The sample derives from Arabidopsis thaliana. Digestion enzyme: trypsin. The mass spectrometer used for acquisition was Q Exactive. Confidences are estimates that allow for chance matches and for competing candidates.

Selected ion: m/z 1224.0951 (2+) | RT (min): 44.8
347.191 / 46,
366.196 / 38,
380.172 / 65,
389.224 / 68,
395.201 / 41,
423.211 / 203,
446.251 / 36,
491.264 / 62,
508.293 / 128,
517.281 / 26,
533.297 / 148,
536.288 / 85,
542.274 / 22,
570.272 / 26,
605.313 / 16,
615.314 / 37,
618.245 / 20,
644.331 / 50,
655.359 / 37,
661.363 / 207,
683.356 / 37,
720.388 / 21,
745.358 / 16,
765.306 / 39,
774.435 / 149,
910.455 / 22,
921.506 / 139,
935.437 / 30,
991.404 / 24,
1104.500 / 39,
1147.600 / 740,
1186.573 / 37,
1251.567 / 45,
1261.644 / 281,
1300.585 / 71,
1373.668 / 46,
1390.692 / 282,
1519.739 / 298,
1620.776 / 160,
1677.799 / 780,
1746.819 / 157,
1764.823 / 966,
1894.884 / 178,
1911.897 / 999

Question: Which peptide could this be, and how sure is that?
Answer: AFFGIFSGTEENPEFIQSVEAK
How sure: very high

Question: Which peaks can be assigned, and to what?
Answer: [(1911.897, "y(17)"), (1764.823, "y(16)"), (1677.799, "y(15)"), (1147.600, "y(10)"), (1519.739, "y(13)"), (1390.692, "y(12)"), (1261.644, "y(11)"), (1894.884, "y(17)-NH3"), (1620.776, "y(14)"), (1746.819, "y(16)-H2O"), (774.435, "y(7)"), (533.297, "y(5)"), (921.506, "y(8)"), (508.293, "a(5)"), (536.288, "b(5)"), (1300.585, "b(12)"), (644.331, "y(6)-NH3"), (347.191, "y(3)"), (1373.668, "y(12)-NH3"), (683.356, "b(6)"), (655.359, "a(6)"), (615.314, "internal-PEFIQ"), (910.455, "b(9)-H2O")]

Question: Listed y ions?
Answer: y3, y5, y7, y8, y10, y11, y12, y13, y14, y15, y16 and y17.

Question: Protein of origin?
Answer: Rhodanese-like domain-containing protein 14, chloroplastic (At4g27700, Q94A65), residues 134 to 155.

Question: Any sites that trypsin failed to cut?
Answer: It has none.

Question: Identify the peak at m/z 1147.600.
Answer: m/z 1147.600, ion y(10), the last 10 residues (PEFIQSVEAK), charge 1+.